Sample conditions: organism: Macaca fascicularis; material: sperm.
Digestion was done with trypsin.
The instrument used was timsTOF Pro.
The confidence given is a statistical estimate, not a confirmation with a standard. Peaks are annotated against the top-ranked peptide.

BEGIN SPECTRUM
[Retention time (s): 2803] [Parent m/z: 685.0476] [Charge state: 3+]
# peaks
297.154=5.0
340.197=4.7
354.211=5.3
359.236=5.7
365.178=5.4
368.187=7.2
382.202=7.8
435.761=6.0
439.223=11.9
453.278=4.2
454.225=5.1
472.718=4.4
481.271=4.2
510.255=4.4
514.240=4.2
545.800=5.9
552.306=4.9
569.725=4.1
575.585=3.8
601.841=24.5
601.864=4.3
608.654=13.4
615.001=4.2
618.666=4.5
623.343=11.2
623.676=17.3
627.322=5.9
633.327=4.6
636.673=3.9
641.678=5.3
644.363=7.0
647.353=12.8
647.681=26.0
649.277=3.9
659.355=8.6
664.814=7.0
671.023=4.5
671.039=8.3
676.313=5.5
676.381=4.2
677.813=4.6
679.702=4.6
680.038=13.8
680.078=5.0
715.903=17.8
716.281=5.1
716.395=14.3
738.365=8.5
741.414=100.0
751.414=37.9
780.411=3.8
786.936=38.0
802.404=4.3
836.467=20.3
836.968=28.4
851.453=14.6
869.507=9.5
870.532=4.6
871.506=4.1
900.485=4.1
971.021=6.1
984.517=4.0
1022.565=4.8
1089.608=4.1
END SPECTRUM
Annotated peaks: 297.154 [S[Dehydrated]QV internal], 354.211 [a4], 359.236 [y3], 365.178 [b4-17], 368.187 [AS[Dehydrated]QV internal], 382.202 [b4], 453.278 [a5], 454.225 [PGVEA internal], 481.271 [b5], 552.306 [b6], 601.841 [y11(2+)], 623.343 [b7], 623.676 [y18(3+)], 644.363 [y6], 647.353 [y19(3+)], 647.681 [y19(3+) isotope], 659.355 [y12(2+)], 715.903 [y13(2+)], 741.414 [y7], 751.414 [y14(2+)], 786.936 [y15(2+)], 836.467 [y16(2+)], 836.968 [y16(2+) isotope], 851.453 [b9], 869.507 [y8], 900.485 [y17(2+)], 1089.608 [y10]
Proposed sequence: IAS[Dehydrated]QVAALDLGYKPGVEAIR [85%]
Modifications: dehydration on S3 | Formula: C93H153N25O27 | Calculated monoisotopic mass: 2052.1368 Da | Error: -7.7 ppm | Bond coverage: 14 of 19 | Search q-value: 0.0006 | Order not fixed by the main ion series: G11-Y12, G15-E17, A18-R20